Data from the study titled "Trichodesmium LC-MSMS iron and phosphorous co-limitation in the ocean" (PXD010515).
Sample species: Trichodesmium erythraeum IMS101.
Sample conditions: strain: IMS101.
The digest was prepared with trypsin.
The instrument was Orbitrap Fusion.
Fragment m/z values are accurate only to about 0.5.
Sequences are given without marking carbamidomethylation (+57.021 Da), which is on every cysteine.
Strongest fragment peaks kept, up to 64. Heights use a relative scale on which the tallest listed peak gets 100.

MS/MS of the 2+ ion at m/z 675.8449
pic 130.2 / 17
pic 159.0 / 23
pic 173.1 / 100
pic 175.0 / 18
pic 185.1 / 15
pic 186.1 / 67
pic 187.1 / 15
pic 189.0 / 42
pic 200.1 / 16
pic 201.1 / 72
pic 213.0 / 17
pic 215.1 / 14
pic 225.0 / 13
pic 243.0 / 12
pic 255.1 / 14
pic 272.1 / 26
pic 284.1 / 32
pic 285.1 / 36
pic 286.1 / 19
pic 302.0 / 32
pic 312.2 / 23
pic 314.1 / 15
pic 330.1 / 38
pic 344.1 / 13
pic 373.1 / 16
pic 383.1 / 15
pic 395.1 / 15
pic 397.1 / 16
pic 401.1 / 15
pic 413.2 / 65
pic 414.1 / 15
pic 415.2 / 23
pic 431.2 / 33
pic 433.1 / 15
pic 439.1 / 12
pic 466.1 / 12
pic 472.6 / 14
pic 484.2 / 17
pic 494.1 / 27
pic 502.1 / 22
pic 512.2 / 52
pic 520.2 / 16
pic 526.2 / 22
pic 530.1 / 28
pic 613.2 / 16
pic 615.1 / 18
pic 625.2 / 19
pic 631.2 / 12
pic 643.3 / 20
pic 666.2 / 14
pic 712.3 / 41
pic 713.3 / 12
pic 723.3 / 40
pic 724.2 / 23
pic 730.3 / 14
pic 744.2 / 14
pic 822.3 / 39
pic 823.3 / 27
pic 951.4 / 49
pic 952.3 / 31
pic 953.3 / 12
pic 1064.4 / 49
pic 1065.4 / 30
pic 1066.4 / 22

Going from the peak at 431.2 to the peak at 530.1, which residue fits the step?
Observed 98.9, residue mass 99.1, matched to valine (V).

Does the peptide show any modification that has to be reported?
No modifications to list.

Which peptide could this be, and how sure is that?
#1 TVETVISMTAELG - 0.99

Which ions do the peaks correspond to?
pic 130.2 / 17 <?>
pic 159.0 / 23 <?>
pic 173.1 / 100 <a(2)>
pic 175.0 / 18 <?>
pic 185.1 / 15 <?>
pic 186.1 / 67 <?>
pic 187.1 / 15 <?>
pic 189.0 / 42 <y(2)>
pic 200.1 / 16 <?>
pic 201.1 / 72 <b(2)>
pic 213.0 / 17 <?>
pic 215.1 / 14 <?>
pic 225.0 / 13 <?>
pic 243.0 / 12 <?>
pic 255.1 / 14 <?>
pic 272.1 / 26 <?>
pic 284.1 / 32 <?>
pic 285.1 / 36 <?>
pic 286.1 / 19 <?>
pic 302.0 / 32 <a(3)>
pic 312.2 / 23 <b(3)-18>
pic 314.1 / 15 <?>
pic 330.1 / 38 <b(3)>
pic 344.1 / 13 <?>
pic 373.1 / 16 <?>
pic 383.1 / 15 <?>
pic 395.1 / 15 <?>
pic 397.1 / 16 <?>
pic 401.1 / 15 <?>
pic 413.2 / 65 <b(4)-18>
pic 414.1 / 15 <b(4)-18+i>
pic 415.2 / 23 <?>
pic 431.2 / 33 <b(4)>
pic 433.1 / 15 <?>
pic 439.1 / 12 <?>
pic 466.1 / 12 <?>
pic 472.6 / 14 <?>
pic 484.2 / 17 <?>
pic 494.1 / 27 <?>
pic 502.1 / 22 <a(5)>
pic 512.2 / 52 <b(5)-18>
pic 520.2 / 16 <?>
pic 526.2 / 22 <?>
pic 530.1 / 28 <b(5)>
pic 613.2 / 16 <?>
pic 615.1 / 18 <?>
pic 625.2 / 19 <b(6)-18>
pic 631.2 / 12 <?>
pic 643.3 / 20 <b(6)>
pic 666.2 / 14 <?>
pic 712.3 / 41 <b(7)-18>
pic 713.3 / 12 <b(7)-18+i>
pic 723.3 / 40 <?>
pic 724.2 / 23 <?>
pic 730.3 / 14 <b(7)>
pic 744.2 / 14 <?>
pic 822.3 / 39 <?>
pic 823.3 / 27 <?>
pic 951.4 / 49 <?>
pic 952.3 / 31 <?>
pic 953.3 / 12 <?>
pic 1064.4 / 49 <?>
pic 1065.4 / 30 <?>
pic 1066.4 / 22 <?>

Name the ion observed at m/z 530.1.
m/z 530.1 is assigned as b(5), that is, the first 5 residues (TVETV), charge 1+.

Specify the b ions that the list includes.
b2, b3, b4, b5, b6 and b7.

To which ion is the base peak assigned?
It is a(2) at m/z 173.1: the first 2 residues (TV), charge 1+, minus CO.

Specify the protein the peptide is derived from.
Aldose 1-epimerase (Tery_3963, Q10XN6), residues 274 to 286.